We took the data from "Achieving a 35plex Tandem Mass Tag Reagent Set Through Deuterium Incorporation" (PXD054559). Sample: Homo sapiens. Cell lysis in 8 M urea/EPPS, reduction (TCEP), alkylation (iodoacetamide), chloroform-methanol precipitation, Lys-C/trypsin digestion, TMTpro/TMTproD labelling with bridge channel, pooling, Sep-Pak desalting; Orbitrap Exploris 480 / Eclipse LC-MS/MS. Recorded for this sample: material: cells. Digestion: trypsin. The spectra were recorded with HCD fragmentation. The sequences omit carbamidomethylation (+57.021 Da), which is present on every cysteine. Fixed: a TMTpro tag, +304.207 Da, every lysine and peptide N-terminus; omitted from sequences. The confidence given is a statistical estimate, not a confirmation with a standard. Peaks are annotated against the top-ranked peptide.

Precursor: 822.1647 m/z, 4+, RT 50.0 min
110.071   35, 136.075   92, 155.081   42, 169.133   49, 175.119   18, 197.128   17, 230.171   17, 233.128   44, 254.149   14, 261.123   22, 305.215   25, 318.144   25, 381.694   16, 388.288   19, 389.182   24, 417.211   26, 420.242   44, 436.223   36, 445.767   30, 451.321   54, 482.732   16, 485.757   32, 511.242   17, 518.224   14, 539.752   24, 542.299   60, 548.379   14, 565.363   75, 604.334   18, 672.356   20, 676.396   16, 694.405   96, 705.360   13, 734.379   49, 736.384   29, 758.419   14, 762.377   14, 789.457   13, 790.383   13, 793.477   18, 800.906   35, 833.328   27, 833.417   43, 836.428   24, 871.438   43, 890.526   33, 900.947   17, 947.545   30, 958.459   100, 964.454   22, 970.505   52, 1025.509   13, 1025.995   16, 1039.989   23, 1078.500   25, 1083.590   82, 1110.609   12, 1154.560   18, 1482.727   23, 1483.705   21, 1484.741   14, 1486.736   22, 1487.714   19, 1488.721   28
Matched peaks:
  451.32 y1
  565.36 y2
  694.41 y3
  793.48 y4
  890.53 y5
  445.77 y5++
  947.55 y6
  1110.61 y7
  604.33 y8++
  734.38 b3
  871.44 b4
  436.22 b4++
  970.51 b5
  485.76 b5++
  1083.59 b6
  542.30 b6++
  672.36 b8++
  736.38 b9++
  800.91 b10++
  836.43 b11++
  900.95 b12++
  958.46 b13++
  1039.99 b14++
  676.40 y3-H2O
  155.08 internal GP
  169.13 internal PV-CO
  197.13 internal PV
  233.13 internal PY-CO
  254.15 internal GPV
  261.12 internal PY
  318.14 internal PYG
  389.18 internal PYQ
  417.21 internal YGPV
  518.22 internal PYQE
  110.07 imm H
  136.08 imm Y
  305.22 intact tag
Likeliest peptide: EYHHVLPYQEAEDYPYGPVENK, almost certain, 99%
Modified residues: only the fixed ones | Molecular formula: C139[13C]14H219N31[15N]4O45 | Error: +0.7 ppm | Matched intensity: 72% | Bonds covered: 18 of 21 | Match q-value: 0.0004 | Protein's organism: Homo sapiens